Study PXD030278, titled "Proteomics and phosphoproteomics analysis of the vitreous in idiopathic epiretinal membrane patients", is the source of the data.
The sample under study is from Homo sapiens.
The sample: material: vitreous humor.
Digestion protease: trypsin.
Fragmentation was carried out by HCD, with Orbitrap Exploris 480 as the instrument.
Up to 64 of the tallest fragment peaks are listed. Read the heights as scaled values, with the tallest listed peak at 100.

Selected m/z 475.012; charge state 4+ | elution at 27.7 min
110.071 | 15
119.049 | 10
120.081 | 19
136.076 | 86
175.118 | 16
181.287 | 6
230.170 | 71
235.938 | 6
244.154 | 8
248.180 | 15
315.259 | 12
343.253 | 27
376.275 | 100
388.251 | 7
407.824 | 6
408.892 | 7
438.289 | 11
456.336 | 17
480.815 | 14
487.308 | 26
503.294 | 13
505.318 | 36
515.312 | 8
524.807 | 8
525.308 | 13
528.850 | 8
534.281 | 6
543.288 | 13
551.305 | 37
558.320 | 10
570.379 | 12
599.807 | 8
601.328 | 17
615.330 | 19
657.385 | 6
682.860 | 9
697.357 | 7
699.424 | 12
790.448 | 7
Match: (tmt)-ILNEMRDQYEK(tmt) (firm, 99%)
Mods: a TMT 6/10/11-plex tag on the N-terminus and a TMT 6/10/11-plex tag on K11
Chemical formula: C77[13C]8H139N19[15N]2O25S
Theoretical neutral mass: 1896.0181 Da
Matched intensity: 65%
Backbone bonds with an ion: 8 of 10
Precursor neutral mass: 1896.019 Da
Residues whose order the peaks leave open: M5-D7
Fragment ions:
- 136.076: Y immonium
- 230.170: intact tag
- 244.154: y2-H2O++
- 315.259: a1
- 343.253: b1
- 376.275: y1
- 456.336: b2
- 487.308: y2-H2O
- 505.318: y2
- 551.305: b7++
- 570.379: b3
- 599.807: y7++
- 615.330: b8++
- 699.424: b4